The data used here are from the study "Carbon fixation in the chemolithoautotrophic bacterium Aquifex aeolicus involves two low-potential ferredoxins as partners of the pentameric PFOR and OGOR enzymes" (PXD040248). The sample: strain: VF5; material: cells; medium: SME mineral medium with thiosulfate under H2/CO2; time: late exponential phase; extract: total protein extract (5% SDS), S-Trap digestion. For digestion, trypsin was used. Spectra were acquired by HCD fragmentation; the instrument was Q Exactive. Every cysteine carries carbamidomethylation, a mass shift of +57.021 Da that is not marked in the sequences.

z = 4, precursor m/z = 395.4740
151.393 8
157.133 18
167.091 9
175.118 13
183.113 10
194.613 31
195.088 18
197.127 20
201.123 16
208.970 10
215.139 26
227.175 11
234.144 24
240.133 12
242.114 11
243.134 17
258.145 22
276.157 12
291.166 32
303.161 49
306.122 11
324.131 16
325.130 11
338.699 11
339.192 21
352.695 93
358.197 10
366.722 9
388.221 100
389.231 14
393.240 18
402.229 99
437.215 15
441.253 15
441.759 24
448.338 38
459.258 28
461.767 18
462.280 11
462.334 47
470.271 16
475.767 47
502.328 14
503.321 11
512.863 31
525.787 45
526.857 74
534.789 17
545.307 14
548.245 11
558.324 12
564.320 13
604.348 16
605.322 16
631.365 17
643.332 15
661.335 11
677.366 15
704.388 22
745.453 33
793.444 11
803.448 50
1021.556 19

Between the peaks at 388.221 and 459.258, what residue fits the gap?
Between the peaks lies a gap of 71.037, matching alanine (A), for which the residue mass is 71.037.

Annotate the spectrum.
  234.144 y2+ +SK
  291.166 y3+ +G
  388.221 y4+ +P
  194.613 y4++
  459.258 y5+ +A
  558.324 y6+ +V
  545.307 y11++
  393.240 b3+ +RVH
  605.322 b5+ +PD
  303.161 b5++
  704.388 b6+ +V
  352.695 b6++
  803.448 b7+ +V
  402.229 b7++
  475.767 b8++ +F
  1021.556 b9+ +A
  441.253 y5-H2O+
  242.114 int. PGS

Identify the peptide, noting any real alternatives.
{"RVHPDVVFAVAPGSK": "very strong"}

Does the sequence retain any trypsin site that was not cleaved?
1 found, after R1.

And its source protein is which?
Aconitate hydratase A (aco, O67656), residues 317 to 331.

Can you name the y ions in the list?
y2, y3, y4, y5, y6 and y11.

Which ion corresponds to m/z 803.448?
m/z 803.448 is b7+: the first 7 residues (RVHPDVV), charge 1+.